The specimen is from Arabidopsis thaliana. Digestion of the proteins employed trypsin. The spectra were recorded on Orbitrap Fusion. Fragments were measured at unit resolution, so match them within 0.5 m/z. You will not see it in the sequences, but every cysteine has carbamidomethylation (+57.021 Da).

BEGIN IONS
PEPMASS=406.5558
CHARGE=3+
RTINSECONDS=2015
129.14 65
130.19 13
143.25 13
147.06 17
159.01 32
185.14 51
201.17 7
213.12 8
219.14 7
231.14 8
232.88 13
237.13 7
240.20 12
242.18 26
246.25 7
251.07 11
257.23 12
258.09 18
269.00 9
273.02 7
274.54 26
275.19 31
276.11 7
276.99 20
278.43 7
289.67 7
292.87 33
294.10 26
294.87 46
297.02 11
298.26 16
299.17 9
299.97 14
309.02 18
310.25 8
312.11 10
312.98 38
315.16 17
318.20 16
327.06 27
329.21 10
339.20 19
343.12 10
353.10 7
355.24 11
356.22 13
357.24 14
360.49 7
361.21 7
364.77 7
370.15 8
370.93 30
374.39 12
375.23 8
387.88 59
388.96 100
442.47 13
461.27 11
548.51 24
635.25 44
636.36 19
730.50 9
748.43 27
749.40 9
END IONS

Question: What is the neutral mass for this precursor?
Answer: Evaluating 3 × (m/z − 1.00728) gives 1216.646 Da.

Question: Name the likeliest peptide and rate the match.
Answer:
* DPSGILSSWKK: very high

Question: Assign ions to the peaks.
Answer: y1-H2O = 129.14, a2 = 185.14, y5 = 635.25, imm. W = 159.01, y2 = 275.19, y6 = 748.43, y5 13C = 636.36, y1 = 147.06, y5 2+ = 318.20, b4 = 357.24, y2-H2O = 257.23, y3 = 461.27, y6 13C = 749.40, b2 = 213.12, b8-H2O 2+ = 370.15, y3 2+ = 231.14